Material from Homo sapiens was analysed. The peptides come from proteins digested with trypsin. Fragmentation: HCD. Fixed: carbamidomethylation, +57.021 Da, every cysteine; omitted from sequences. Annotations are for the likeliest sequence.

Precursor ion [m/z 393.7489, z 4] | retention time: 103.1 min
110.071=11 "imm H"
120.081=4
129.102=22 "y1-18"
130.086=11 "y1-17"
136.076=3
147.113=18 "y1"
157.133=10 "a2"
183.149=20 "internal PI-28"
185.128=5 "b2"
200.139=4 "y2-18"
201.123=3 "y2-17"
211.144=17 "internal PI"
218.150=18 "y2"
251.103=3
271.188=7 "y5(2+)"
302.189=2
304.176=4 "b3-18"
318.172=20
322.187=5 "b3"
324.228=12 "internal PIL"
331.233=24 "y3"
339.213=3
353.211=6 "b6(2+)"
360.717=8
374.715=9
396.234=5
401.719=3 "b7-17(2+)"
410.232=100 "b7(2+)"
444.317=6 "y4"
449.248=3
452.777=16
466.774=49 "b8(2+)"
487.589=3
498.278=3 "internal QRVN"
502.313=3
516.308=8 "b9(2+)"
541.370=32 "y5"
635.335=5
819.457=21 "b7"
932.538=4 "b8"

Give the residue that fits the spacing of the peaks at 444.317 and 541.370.
The interval measures 97.053 and matches proline (P), residue mass 97.053.

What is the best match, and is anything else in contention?
ALHQRVNIVPILAK
How sure: 99%

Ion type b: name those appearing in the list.
b2, b3, b6, b7, b8 and b9.

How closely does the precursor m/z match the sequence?
The m/z should be 393.7491 in theory, so the error is -0.4 ppm.

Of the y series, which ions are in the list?
y1, y2, y3, y4 and y5.